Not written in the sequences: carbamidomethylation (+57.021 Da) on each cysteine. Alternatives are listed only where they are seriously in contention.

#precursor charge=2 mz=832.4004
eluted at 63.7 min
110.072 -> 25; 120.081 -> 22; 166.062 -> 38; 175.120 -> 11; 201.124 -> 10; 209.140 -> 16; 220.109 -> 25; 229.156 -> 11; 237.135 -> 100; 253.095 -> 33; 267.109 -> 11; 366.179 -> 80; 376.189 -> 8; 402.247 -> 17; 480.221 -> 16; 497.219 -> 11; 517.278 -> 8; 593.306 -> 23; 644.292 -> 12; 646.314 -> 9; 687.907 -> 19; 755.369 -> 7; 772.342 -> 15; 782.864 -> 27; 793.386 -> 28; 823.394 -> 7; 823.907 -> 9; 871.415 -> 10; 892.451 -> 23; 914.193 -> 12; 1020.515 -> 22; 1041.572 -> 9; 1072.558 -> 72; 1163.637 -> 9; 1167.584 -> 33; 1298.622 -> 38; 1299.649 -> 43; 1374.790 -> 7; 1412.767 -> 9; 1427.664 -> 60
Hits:
  VHEMFQVFEDVQR | 99%
Modifications: none
Molecular formula: C74H110N20O22S
Calculated mass: 1662.7824 Da
Mass error: +2.3 ppm
Intensity explained: 63%
From protein: ATP-binding cassette sub-family D member 1 (ABCD1, P33897)
Residues: 419-431
Species: Homo sapiens
Fragment annotation: 237.14 is b2, 366.18 is b3, 1427.66 is y11, 1298.62 is y10, 1167.58 is y9, 793.39 is y6, 782.86 is y12(2+), 110.07 is immonium H, 892.45 is y7, 1020.52 is y8, 120.08 is immonium F, 402.25 is y3, 209.14 is a2, 772.34 is b6, 644.29 is b5, 497.22 is b4, 175.12 is y1, 267.11 is internal HE, 871.42 is b7, 646.31 is y5, 376.19 is internal VFE, 517.28 is y4, 823.39 is parent-H2O(2+)

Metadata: This sample is of Homo sapiens origin. Sample details: extract: whole proteome; method: triplex SILAC (light/medium/heavy), basic reversed-phase fractionation, Q Exactive; silac mix: light DMSO, medium lenalidomide 1 uM, heavy lenalidomide 10 uM; fraction: 13. The digestion used trypsin. Fragmentation | HCD.